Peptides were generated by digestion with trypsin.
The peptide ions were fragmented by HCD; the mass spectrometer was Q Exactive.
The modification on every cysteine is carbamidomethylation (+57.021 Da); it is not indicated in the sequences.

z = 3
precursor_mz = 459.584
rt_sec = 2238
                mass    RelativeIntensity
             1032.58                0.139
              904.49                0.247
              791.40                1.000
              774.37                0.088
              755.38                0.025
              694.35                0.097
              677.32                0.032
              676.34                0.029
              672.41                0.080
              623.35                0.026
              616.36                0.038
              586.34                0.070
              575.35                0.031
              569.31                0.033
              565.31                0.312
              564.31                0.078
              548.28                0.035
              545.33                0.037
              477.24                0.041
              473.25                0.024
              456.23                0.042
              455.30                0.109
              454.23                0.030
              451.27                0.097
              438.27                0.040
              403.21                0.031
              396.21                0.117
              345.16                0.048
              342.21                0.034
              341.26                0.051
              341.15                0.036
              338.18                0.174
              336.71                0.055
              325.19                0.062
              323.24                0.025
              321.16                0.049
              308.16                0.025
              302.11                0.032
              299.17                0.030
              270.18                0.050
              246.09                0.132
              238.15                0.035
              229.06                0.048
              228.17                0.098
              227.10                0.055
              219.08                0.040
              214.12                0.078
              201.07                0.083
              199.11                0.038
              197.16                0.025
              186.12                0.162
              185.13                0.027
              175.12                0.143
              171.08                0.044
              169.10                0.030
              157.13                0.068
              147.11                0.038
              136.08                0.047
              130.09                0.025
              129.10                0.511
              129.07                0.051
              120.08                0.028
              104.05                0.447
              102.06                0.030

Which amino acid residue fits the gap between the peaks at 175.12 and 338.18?
The gap equals 163.06 and corresponds to tyrosine (Y), which has a residue mass of 163.06.

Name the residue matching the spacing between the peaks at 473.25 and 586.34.
The residue mass of leucine or isoleucine (L/I) is 113.08, which matches the gap of 113.09.

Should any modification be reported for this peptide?
None to report.

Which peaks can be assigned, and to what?
791.40 y6
104.05 Imm-M
565.31 y4
904.49 y7
338.18 y2
186.12 internal NV-28
175.12 y1
1032.58 y8
246.09 b2
396.21 y6^2
455.30 internal NVKI
228.17 internal VK
451.27 y3
694.35 y5
774.37 y6-17
214.12 internal NV
586.34 b5
227.10 internal PE
341.26 internal VKI
321.16 y2-17
229.06 b2-17
345.16 b3
136.08 Imm-Y
456.23 b4-17
199.11 internal PE-28
341.15 internal PEN
548.28 y4-17
342.21 internal NVK
569.31 b5-17
677.32 y5-17
454.23 internal IPEN
102.06 Imm-E
676.34 y5-18
623.35 y10^2
473.25 b4

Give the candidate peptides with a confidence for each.
1) MNVKIPENIYR (near certain, 99%)

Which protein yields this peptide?
Leucine-rich PPR motif-containing protein, mitochondrial (LRPPRC, P42704), residues 614 to 624.

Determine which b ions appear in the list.
b2, b3, b4 and b5.

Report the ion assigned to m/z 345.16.
m/z 345.16: b3, the first 3 residues (MNV), charge 1+.

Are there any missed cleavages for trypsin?
Missed cleavage count: 1; located after K4.